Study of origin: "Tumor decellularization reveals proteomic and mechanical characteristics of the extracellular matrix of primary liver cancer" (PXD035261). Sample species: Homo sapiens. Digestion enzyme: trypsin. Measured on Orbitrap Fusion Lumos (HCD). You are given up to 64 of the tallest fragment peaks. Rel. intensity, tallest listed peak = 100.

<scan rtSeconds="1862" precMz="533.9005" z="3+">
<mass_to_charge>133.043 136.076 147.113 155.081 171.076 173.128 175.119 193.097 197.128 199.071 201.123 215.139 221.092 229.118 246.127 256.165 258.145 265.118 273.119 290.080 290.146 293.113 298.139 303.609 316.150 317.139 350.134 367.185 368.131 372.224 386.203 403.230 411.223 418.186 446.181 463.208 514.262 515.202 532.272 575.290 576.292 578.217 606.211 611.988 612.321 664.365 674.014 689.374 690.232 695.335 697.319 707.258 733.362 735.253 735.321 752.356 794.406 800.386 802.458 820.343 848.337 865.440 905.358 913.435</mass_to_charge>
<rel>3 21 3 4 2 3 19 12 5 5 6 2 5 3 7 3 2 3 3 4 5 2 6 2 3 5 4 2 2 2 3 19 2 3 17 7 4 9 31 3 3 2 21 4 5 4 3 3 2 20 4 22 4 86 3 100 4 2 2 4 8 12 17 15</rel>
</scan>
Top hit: RC(+57.02)EC(+57.02)EIGYELDR (prob. 0.99)
PTMs: carbamidomethylation on C2 and carbamidomethylation on C4; Molecular formula: C64H102N20O24S2; Monoisotopic mass: 1598.6817 Da; Precursor error: -1.3 ppm; Explained intensity: 78%; Backbone bonds with an ion: 10 of 11; Taxon: Homo sapiens; Specificity: one end was not made by the enzyme
Peak annotations:
imm. C(cam) 133.043
imm. Y 136.076
y1+ 175.119
internal GY-CO 193.097
internal LD-CO 201.123
internal GY 221.092
internal LD 229.118
internal YE-CO 265.118
y2-NH3+ 273.119
internal C(+57.02)E 290.080
y2+ 290.146
internal YE 293.113
b4++ 303.609
b2+ 317.139
internal GYE 350.134
b5++ 368.131
y3-NH3+ 386.203
y3+ 403.230
a3+ 418.186
b3+ 446.181
y4-H2O+ 514.262
y4+ 532.272
a4+ 578.217
b4+ 606.211
y5+ 695.335
a5+ 707.258
b5+ 735.253
y6+ 752.356
a6+ 820.343
b6+ 848.337
y7+ 865.440
b7+ 905.358